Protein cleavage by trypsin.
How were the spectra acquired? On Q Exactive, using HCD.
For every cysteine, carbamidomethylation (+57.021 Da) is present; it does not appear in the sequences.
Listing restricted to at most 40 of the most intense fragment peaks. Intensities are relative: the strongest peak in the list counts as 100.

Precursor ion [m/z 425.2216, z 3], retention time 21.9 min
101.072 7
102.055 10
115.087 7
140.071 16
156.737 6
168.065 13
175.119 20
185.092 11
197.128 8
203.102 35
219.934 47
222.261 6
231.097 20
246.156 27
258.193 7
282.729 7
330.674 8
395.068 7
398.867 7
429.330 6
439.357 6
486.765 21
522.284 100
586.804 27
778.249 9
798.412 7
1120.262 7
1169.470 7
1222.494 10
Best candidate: TEAAQIREEAR - 99%
Modified residues: none; Monoisotopic mass: 1272.6422 Da; Precursor error: +0.6 ppm; Bond coverage: 6 of 10; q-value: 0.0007
Fragment matches: 101.072 imm Q, 102.055 imm E, 175.119 y1+, 203.102 a2+, 231.097 b2+, 246.156 y2+, 330.674 y5++, 486.765 y8++, 522.284 y9++, 586.804 y10++